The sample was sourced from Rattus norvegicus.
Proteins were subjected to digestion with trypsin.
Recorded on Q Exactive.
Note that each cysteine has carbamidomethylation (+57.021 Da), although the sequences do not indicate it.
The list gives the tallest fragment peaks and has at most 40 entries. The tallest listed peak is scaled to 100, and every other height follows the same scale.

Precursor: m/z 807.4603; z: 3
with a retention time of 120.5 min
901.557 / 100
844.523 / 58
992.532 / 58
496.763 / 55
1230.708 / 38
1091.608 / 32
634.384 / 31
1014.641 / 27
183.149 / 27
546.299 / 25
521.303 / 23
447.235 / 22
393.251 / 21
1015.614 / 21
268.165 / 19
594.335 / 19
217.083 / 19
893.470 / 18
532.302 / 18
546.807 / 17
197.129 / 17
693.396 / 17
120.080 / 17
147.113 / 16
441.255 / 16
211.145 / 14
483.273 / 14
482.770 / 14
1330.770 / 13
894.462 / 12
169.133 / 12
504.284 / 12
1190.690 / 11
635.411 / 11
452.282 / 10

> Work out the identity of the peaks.
147.113 (y1) | 393.251 (y3) | 521.303 (y4) | 634.384 (y5) | 844.523 (y7) | 901.557 (y8) | 1014.641 (y9) | 1230.708 (y11) | 197.129 (b2) | 594.335 (b5) | 693.396 (b6) | 992.532 (b9) | 496.763 (b9^2) | 1091.608 (b10) | 546.299 (b10^2) | 1190.690 (b11) | 504.284 (y4-NH3) | 169.133 (a2) | 183.149 (PI-CO internal) | 211.145 (PI internal) | 217.083 (SE internal) | 268.165 (LGP internal) | 120.080 (imm. F)

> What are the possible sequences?
VPFIHVGNQVVSELGPIIQFVK
Match confidence: confident
Alternative assignments: none close

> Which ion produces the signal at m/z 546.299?
m/z 546.299 is assigned as b10^2, that is, the first 10 residues (VPFIHVGNQV), charge 2+.

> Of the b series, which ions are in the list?
b2, b5, b6, b9, b10 and b11.

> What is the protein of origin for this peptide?
Metaxin 2 (Mtx2, A0A8I5ZX94), residues 72 to 93.

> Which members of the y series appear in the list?
y1, y3, y4, y5, y7, y8, y9 and y11.